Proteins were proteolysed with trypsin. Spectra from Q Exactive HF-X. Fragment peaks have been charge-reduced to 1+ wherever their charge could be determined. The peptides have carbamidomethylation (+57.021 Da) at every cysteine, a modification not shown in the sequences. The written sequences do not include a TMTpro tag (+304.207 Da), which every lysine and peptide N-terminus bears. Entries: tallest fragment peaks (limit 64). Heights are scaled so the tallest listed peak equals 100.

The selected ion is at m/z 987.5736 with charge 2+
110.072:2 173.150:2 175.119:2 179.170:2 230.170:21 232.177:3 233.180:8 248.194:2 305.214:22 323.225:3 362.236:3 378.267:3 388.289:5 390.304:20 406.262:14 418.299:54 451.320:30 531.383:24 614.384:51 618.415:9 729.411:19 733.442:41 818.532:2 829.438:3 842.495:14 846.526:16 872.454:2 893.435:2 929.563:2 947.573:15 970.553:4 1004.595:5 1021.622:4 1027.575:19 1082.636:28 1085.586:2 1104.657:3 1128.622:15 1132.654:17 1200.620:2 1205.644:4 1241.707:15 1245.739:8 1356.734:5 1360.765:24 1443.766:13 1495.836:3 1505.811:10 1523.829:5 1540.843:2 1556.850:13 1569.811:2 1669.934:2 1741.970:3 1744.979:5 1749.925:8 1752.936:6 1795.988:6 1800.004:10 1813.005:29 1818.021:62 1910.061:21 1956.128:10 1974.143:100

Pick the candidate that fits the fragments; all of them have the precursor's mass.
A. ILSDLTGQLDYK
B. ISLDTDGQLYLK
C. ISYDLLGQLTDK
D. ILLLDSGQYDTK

Option A: ILSDLTGQLDYK. How many b and y ions does each candidate match? 22 for A, 8 for B, 4 for C and 6 for D.

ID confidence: high, 99%
Peak annotations: 305.21 cleaved tag, 390.30 a1, 418.30 b1, 451.32 y1, 531.38 b2, 614.38 y2, 618.42 b3, 729.41 y3, 733.44 b4, 818.53 a5, 842.50 y4, 846.53 b5, 929.56 b6-H2O, 947.57 b6, 970.55 y5, 1004.60 b7, 1027.58 y6, 1104.66 a8, 1128.62 y7, 1132.65 b8, 1241.71 y8, 1245.74 b9, 1356.73 y9, 1360.77 b10, 1443.77 y10, 1495.84 a11, 1505.81 b11-H2O, 1523.83 b11, 1556.85 y11, 1974.14 precursor